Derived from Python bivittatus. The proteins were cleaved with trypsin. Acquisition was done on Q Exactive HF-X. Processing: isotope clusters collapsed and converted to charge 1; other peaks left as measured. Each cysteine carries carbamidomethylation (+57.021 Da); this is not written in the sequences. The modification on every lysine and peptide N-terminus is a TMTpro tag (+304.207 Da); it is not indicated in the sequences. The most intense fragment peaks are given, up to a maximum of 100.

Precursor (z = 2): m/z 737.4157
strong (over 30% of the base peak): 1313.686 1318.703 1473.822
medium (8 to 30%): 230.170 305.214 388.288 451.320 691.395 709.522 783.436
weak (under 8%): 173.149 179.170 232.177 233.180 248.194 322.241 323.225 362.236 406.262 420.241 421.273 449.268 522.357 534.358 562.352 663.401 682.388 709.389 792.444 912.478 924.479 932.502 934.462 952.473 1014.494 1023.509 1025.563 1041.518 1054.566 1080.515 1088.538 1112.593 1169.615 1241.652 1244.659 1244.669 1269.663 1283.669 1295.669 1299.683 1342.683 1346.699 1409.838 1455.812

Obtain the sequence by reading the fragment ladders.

A precursor at m/z 737.4157 with charge 2+ means a neutral mass of 1472.817 Da.

Stepping through the y ions from the C-terminus, beginning from water plus a proton (19.018):
y1 451.320: +432.302 = K(+304.21)
y2 522.357: +71.037 = A
y3 682.388: +160.031 = C(+57.02)
y4 783.436: +101.048 = T
y5 912.478: +129.042 = E
y6 1025.563: +113.085 = L/I
y7 1112.593: +87.030 = S
Between the last y ion and the whole peptide (MH+): 361.23 = G with the terminal +304.21

The b-ion series, read from the N-terminus, with a start of 1.007 (one proton):
b1 362.236: +361.229 = G with the terminal +304.21
b2 449.268: +87.032 = S
b3 562.352: +113.084 = L/I
b4 691.395: +129.043 = E
b5 792.444: +101.049 = T
b6 952.473: +160.029 = C(+57.02)
b7 1023.509: +71.036 = A
Between the last b ion and the whole peptide (MH+ - H2O): 432.30 = K(+304.21)

The peptide matched here is GSIETCAK; its mass is calculated as 1472.815 Da. The ladders do not distinguish L from I.

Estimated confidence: secure
Annotated peaks: 451.320 is y1 | 522.357 is y2 | 682.388 is y3 | 783.436 is y4 | 912.478 is y5 | 1025.563 is y6 | 1112.593 is y7 | 362.236 is b1 | 449.268 is b2 | 562.352 is b3 | 691.395 is b4 | 792.444 is b5 | 952.473 is b6 | 1023.509 is b7 | 934.462 is b6-H2O | 421.273 is a2 | 534.358 is a3 | 663.401 is a4 | 924.479 is a6 | 1473.822 is parent | 305.214 is whole tag